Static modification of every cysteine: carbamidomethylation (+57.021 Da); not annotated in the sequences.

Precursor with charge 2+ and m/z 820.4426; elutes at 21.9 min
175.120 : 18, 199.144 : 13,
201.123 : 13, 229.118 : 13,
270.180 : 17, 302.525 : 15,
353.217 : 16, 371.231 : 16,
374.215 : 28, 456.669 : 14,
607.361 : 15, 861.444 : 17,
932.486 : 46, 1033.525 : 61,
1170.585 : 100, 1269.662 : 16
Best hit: VVATVHTATALSDAQR (confident)
Modifications: none
Calculated mass: 1638.8689 Da
Precursor error: +1.0 ppm
Order not shown by the fragments: T9-D13, A14-Q15
Labelled peaks: y1 175.120; b2 199.144; int(TV) 201.123; b3 270.180; b4-H2O 353.217; b4 371.231; y3 374.215; b6 607.361; y8 861.444; y9 932.486; y10 1033.525; y11 1170.585; y12 1269.662

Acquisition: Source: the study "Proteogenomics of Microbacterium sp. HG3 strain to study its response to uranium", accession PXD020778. Sample origin: Microbacterium sp. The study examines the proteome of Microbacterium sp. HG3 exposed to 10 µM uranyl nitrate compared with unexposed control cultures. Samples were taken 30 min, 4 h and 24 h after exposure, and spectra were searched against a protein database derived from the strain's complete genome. The protease used was trypsin. Instrument used: Q Exactive HF.